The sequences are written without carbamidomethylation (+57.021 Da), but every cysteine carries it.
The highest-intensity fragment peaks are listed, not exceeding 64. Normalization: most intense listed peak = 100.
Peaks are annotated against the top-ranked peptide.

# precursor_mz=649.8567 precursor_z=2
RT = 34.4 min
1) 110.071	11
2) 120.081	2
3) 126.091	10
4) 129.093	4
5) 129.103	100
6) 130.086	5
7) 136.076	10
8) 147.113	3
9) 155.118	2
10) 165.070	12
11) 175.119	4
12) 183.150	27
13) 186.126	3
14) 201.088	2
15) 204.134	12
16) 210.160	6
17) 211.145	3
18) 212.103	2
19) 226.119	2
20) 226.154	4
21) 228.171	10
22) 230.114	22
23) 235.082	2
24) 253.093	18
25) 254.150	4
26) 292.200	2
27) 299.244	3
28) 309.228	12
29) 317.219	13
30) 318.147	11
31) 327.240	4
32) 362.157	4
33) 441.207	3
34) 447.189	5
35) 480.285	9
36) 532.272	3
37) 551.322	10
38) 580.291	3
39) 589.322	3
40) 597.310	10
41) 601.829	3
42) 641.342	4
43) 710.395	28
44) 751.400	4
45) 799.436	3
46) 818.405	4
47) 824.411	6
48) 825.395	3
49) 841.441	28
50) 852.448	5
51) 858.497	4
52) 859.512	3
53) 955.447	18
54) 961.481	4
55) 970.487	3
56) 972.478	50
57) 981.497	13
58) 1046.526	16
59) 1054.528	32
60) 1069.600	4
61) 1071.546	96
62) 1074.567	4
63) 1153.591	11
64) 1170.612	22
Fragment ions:
y2: 230.114
y4: 441.207
y5: 597.310
y6: 710.395
y7: 841.441
y8: 972.478
y9: 1071.546
y10: 1170.612
b2: 228.171
b3: 327.240
b5: 589.322
b7: 858.497
b9: 1069.600
y2-18: 212.103
y5-17: 580.291
y7-17: 824.411
y8-17: 955.447
y9-17: 1054.528
y10-17: 1153.591
b2-18: 210.160
b2-17: 211.145
b3-18: 309.228
a3: 299.244
p-17^2: 641.342
int(VMM): 362.157
int(MMIR): 532.272
Peptide: KVVMMIRPNPN
Confidence in the match: almost certain, 99%
Theoretical neutral mass: 1297.6999 Da
Precursor mass error: -0.8 ppm
Intensity explained: 52%
Source protein: Angiopoietin-related protein 2 (ANGPTL2, Q9UKU9)
Organism: Homo sapiens
Observed mass: 1297.699 Da
Order not shown by the fragments: P8-N9, P10-N11

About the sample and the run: Sample from Homo sapiens. The experiment used HCD for fragmentation.